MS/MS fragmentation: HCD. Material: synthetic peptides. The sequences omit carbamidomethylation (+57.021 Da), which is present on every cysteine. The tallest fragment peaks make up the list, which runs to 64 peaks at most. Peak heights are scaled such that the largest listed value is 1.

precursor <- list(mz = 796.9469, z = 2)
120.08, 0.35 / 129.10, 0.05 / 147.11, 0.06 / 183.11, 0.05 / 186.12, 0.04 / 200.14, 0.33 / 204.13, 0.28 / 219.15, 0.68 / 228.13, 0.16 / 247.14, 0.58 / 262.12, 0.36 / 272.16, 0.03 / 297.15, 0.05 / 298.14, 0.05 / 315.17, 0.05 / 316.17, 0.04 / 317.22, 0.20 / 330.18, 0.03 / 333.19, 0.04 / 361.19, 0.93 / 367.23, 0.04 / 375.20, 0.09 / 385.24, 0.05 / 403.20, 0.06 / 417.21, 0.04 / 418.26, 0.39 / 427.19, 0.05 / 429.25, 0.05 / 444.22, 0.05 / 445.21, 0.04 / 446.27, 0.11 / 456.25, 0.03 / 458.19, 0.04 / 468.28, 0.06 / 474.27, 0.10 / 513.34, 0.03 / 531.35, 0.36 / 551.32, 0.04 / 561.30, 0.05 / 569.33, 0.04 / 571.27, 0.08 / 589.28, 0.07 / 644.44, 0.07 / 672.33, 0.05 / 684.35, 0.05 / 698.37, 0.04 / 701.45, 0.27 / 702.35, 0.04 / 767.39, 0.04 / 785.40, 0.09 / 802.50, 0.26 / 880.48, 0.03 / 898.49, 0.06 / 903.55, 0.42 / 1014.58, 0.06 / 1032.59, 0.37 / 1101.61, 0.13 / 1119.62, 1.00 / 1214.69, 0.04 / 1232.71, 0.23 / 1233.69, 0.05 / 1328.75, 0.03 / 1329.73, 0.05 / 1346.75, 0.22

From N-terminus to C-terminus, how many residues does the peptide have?
15 residues long.

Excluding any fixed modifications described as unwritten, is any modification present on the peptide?
No, none to report.

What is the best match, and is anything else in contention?
VFNLSETTGILTLGK
Match probability: 99%
Lower-ranked matches: none

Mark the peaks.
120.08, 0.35 immonium F / 129.10, 0.05 y1-H2O+ / 147.11, 0.06 y1+ / 183.11, 0.05 unassigned / 186.12, 0.04 y2-H2O+ / 200.14, 0.33 internal NL-CO / 204.13, 0.28 y2+ / 219.15, 0.68 a2+ / 228.13, 0.16 internal NL / 247.14, 0.58 b2+ / 262.12, 0.36 internal FN / 272.16, 0.03 internal TGI / 297.15, 0.05 internal NLS-H2O / 298.14, 0.05 unassigned / 315.17, 0.05 internal NLS / 316.17, 0.04 unassigned / 317.22, 0.20 y3+ / 330.18, 0.03 unassigned / 333.19, 0.04 a3+ / 361.19, 0.93 b3+ / 367.23, 0.04 unassigned / 375.20, 0.09 internal FNL / 385.24, 0.05 internal TGIL / 403.20, 0.06 unassigned / 417.21, 0.04 unassigned / 418.26, 0.39 y4+ / 427.19, 0.05 unassigned / 429.25, 0.05 unassigned / 444.22, 0.05 unassigned / 445.21, 0.04 unassigned / 446.27, 0.11 a4+ / 456.25, 0.03 unassigned / 458.19, 0.04 unassigned / 468.28, 0.06 unassigned / 474.27, 0.10 b4+ / 513.34, 0.03 y5-H2O+ / 531.35, 0.36 y5+ / 551.32, 0.04 unassigned / 561.30, 0.05 b5+ / 569.33, 0.04 unassigned / 571.27, 0.08 unassigned / 589.28, 0.07 unassigned / 644.44, 0.07 y6+ / 672.33, 0.05 unassigned / 684.35, 0.05 unassigned / 698.37, 0.04 unassigned / 701.45, 0.27 y7+ / 702.35, 0.04 unassigned / 767.39, 0.04 unassigned / 785.40, 0.09 unassigned / 802.50, 0.26 y8+ / 880.48, 0.03 unassigned / 898.49, 0.06 unassigned / 903.55, 0.42 y9+ / 1014.58, 0.06 y10-H2O+ / 1032.59, 0.37 y10+ / 1101.61, 0.13 y11-H2O+ / 1119.62, 1.00 y11+ / 1214.69, 0.04 y12-H2O+ / 1232.71, 0.23 y12+ / 1233.69, 0.05 unassigned / 1328.75, 0.03 y13-H2O+ / 1329.73, 0.05 y13-NH3+ / 1346.75, 0.22 y13+

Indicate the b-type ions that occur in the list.
b2, b3, b4 and b5.

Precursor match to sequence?
The calculated value is m/z 796.9483, and the resulting error is -1.8 ppm.

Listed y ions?
y1, y2, y3, y4, y5, y6, y7, y8, y9, y10, y11, y12 and y13.